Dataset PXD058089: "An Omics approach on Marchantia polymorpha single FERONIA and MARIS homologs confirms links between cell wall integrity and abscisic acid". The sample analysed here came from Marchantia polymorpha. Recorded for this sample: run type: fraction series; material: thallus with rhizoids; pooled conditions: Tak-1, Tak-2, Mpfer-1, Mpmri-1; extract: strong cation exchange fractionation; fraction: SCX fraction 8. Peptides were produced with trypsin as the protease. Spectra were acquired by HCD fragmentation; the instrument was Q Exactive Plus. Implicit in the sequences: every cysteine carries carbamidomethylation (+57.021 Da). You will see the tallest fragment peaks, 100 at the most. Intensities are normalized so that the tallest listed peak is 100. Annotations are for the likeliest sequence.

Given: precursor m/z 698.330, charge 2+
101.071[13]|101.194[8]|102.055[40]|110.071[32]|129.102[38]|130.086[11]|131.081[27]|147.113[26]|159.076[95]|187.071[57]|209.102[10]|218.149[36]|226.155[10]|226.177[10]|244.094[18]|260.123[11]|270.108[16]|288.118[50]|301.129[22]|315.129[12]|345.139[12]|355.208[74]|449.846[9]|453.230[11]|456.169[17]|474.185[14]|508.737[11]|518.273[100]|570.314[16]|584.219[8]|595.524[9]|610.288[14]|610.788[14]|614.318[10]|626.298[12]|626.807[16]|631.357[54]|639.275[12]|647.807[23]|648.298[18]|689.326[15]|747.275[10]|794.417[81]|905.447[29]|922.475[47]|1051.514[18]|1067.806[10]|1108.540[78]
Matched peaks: 147.11: y1 +K, 218.15: y2 +A, 355.21: y3 +H, 518.27: y4 +Y, 631.36: y5 +I, 794.42: y6 +Y, 922.48: y7 +Q, 1051.51: y8 +E, 1108.54: y9 +G, 647.81: y11 2+ +GE, 159.08: b2 +TG, 288.12: b3 +E, 345.14: b4 +G, 474.19: b5 +E, 129.10: y1-H2O, 130.09: y1-NH3, 905.45: y7-NH3, 453.23: y7-NH3 2+, 610.29: y10-H2O 2+, 610.79: y10-NH3 2+, 270.11: b3-H2O, 456.17: b5-H2O, 131.08: a2, 260.12: a3, 689.33: prec-H2O 2+, 187.07: GE internal, 209.10: HA internal, 244.09: GEG internal, 301.13: YH internal, 315.13: GEQ internal, 101.07: imm(Q), 102.06: imm(E), 110.07: imm(H)
Proposed peptide: TGEGEQYIYHAK
Match confidence: very high, 99%
Runners-up: none
Modified residues: none
Chemical formula: C62H90N16O21
Backbone bonds with an ion: 11 of 11
From protein: NADH dehydrogenase [ubiquinone] 1 alpha subcomplex subunit 12 (AXG93_4094s1000, A0A176VW72)
Protein positions: 124-135
Species: Marchantia polymorpha
Precursor neutral mass: 1394.645 Da